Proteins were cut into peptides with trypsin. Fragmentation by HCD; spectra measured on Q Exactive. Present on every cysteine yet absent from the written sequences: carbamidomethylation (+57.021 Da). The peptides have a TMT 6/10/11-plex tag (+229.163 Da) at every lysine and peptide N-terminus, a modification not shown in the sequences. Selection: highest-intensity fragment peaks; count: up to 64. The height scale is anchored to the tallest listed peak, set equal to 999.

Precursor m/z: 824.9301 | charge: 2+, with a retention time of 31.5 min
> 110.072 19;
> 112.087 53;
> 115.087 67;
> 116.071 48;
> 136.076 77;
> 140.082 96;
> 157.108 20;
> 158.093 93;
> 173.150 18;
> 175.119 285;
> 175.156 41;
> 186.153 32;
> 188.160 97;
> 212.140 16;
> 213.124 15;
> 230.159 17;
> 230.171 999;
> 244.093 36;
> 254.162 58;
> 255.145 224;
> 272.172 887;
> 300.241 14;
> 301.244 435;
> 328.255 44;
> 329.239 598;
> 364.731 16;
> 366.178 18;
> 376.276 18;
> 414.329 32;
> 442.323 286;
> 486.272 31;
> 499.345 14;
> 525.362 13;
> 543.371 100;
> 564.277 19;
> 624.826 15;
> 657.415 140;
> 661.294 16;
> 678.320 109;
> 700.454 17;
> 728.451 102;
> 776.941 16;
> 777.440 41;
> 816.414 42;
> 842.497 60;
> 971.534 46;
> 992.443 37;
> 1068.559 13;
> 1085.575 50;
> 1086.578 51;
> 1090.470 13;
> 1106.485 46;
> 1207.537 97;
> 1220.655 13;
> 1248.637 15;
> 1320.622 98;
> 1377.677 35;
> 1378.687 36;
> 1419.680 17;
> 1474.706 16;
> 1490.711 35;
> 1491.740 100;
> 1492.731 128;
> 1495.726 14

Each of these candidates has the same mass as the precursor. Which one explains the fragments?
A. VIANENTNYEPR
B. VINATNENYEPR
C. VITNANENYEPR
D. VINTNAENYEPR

Best fit: C

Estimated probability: 99%
Peaks accounted for:
intact tag 230.171
y2 272.172
b1 329.239
a1 301.244
b2 442.323
y1 175.119
y2-NH3 255.145
b4 657.415
y5 678.320
b5 728.451
b3 543.371
y11 1320.622
y10 1207.537
y1-NH3 158.093
imm(Y) 136.076
b6 842.497
y2-H2O 254.162
imm(R-NH3) 112.087
b8 13C 1086.578
b8 1085.575
b7 971.534
y9 1106.485
parent-NH3(2+) 816.414
y8 992.443
internal-NE 244.093
b10 13C 1378.687
b10 1377.677
a2 414.329
y1-H2O 157.108
y4 564.277
a5 700.454
y5-NH3 661.294
b9 1248.637
b3-H2O 525.362
b8-NH3 1068.559
a9 1220.655